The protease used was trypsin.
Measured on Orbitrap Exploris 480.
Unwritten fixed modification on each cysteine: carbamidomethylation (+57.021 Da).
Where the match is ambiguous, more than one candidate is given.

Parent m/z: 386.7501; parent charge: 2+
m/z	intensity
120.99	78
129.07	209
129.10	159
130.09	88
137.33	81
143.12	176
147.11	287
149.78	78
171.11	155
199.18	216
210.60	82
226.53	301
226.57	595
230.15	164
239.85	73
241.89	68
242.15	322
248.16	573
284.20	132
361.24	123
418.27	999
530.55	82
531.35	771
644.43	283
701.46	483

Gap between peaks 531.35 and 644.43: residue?
Subtraction gives 113.08, which matches the residue mass of leucine or isoleucine (L/I) (113.08).

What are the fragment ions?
{"147.11": "y1 +K", "248.16": "y2 +T", "361.24": "y3 +L", "418.27": "y4 +G", "531.35": "y5 +I", "644.43": "y6 +L", "701.46": "y7 +G", "129.07": "b2 +AG", "242.15": "b3 +L", "129.10": "y1-H2O", "130.09": "y1-NH3", "230.15": "y2-H2O", "143.12": "int(GL-CO)", "171.11": "int(GL)", "284.20": "int(GLI)"}

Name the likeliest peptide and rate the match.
{"AGLIGLTK": "99%"}

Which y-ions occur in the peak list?
y1, y2, y3, y4, y5, y6 and y7.

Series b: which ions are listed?
b2 and b3.